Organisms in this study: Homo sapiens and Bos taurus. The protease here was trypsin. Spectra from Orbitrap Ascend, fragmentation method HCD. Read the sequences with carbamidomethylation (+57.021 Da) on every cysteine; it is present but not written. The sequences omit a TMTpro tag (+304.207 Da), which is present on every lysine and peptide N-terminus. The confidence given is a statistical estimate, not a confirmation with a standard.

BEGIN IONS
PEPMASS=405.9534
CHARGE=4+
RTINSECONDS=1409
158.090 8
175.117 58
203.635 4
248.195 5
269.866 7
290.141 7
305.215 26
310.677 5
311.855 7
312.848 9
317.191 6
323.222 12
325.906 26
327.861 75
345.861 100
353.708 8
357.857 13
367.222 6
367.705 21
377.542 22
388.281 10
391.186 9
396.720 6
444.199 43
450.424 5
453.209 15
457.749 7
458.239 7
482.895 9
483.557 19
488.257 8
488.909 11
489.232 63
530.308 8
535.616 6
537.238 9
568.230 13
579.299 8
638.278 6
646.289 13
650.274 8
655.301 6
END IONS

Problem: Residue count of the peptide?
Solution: Peptide length = 10 residues.

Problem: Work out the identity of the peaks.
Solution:
y1 +R: 175.117
y2 +D: 290.141
y3 +Y: 453.209
y4 +D: 568.230
y6^2 +YR: 444.199
y8^2 +GE: 537.238
b4^2: 367.705
b9^3: 482.895
y1-NH3: 158.090

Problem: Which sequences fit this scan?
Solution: SRGEYRDYDR (confidence 99%)